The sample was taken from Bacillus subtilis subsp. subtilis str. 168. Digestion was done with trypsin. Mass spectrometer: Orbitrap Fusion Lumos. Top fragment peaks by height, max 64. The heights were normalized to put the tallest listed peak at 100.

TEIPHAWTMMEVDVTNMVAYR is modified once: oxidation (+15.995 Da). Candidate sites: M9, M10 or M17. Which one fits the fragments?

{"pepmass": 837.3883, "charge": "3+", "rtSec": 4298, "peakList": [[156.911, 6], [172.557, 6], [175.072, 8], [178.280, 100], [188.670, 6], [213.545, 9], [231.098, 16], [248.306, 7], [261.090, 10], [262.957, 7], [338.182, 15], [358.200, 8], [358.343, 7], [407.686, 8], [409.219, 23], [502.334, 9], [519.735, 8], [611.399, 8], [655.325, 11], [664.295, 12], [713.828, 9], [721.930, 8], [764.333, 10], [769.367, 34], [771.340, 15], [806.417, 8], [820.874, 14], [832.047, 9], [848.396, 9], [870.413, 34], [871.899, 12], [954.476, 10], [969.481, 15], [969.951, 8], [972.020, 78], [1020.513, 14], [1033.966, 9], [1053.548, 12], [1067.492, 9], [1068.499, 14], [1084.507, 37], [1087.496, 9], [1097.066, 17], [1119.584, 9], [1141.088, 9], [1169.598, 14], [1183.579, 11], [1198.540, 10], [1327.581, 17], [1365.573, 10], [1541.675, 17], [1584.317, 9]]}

The site that agrees with y6 at 769.367, y7 at 870.413 and y9 at 1084.507 is M17 and not M10. A modification at M17 accounts for y6 at 769.367, y7 at 870.413 and y9 at 1084.507, whereas one at M9 does not. site: M17 | peptide: TEIPHAWTMMEVDVTNM(ox)VAYR.

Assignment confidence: 99%
Peak identities: b2 at 231.10, y2 at 338.18, y3 at 409.22, y5 at 655.33, b11(2+) at 664.30, b12(2+) at 713.83, y6 at 769.37, b13(2+) at 771.34, y7-CH4SO at 806.42, b14(2+) at 820.87, y7 at 870.41, y8 at 969.48, y9-CH4SO at 1020.51, b9 at 1067.49, y9 at 1084.51, y10-CH4SO at 1119.58, y10 at 1183.58, b10 at 1198.54, b11 at 1327.58, b13 at 1541.68